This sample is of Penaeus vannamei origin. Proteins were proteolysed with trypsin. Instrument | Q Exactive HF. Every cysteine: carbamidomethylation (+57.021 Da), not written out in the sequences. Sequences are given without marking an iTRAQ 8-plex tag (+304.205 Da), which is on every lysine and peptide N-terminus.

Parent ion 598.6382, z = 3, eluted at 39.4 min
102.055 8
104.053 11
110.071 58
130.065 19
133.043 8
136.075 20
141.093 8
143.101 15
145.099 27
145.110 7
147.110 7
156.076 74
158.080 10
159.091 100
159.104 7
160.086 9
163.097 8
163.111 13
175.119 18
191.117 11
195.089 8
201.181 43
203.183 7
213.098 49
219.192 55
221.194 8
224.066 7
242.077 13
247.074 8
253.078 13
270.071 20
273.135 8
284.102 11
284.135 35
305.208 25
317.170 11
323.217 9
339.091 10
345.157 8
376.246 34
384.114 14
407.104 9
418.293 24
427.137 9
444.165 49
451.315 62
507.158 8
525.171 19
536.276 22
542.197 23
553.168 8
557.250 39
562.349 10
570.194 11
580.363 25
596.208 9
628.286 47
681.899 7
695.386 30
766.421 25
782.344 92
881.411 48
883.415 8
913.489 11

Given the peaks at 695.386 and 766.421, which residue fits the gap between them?
With a residue mass of 71.037, alanine (A) matches the gap of 71.035.

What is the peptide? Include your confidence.
- ACMDVFADEK (almost certain, 99%)

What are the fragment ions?
| m/z | ion |
|---|---|
| 102.055 | E immonium |
| 104.053 | M immonium |
| 133.043 | C(cam) immonium |
| 305.208 | cleaved tag |
| 376.246 | b1 |
| 407.104 | internal CMD |
| 451.315 | y1 |
| 536.276 | b2 |
| 562.349 | y2-18 |
| 580.363 | y2 |
| 695.386 | y3 |
| 766.421 | y4 |
| 782.344 | b4 |
| 881.411 | b5 |
| 913.489 | y5 |

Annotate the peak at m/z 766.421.
m/z 766.421 is assigned as y4, that is, the last 4 residues (ADEK), charge 1+.

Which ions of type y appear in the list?
y1, y2, y3, y4 and y5.

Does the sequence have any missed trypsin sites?
No.

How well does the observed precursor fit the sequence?
Referenced to the computed m/z of 598.6389, the error is -1.2 ppm.